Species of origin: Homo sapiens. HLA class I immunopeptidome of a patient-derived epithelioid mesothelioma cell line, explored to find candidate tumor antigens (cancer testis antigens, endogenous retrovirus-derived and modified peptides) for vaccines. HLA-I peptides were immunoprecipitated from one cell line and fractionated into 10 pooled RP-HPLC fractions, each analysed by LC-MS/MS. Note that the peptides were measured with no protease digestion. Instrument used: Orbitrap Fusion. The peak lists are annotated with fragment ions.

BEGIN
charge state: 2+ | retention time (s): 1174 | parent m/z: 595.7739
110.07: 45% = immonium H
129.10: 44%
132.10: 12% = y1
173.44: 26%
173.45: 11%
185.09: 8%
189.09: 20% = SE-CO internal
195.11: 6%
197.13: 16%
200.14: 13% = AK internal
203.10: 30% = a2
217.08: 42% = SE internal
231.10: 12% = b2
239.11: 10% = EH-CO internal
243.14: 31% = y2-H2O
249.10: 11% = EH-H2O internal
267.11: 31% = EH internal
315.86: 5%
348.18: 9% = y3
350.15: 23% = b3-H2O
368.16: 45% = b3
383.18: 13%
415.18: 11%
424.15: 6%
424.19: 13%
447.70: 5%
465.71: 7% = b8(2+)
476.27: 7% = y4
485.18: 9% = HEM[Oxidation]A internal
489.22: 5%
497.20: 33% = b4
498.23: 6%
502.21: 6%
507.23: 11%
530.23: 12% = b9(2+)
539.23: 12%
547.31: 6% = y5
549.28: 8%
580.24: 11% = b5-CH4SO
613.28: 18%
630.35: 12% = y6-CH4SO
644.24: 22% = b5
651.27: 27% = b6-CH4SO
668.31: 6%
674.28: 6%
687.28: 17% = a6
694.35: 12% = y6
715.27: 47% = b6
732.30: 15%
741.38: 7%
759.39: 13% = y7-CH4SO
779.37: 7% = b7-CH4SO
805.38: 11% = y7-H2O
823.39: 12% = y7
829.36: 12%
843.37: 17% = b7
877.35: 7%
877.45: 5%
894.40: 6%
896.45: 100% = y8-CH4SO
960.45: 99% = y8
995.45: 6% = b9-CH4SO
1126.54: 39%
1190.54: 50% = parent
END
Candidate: TEHEM[Oxidation]AKSEI
Match probability: 99%
Explained intensity: 72%
Bond coverage: 8 of 9
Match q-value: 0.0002
Protein match: Probable E3 ubiquitin-protein ligase HERC6 (HERC6, Q8IVU3)
Taxon: Homo sapiens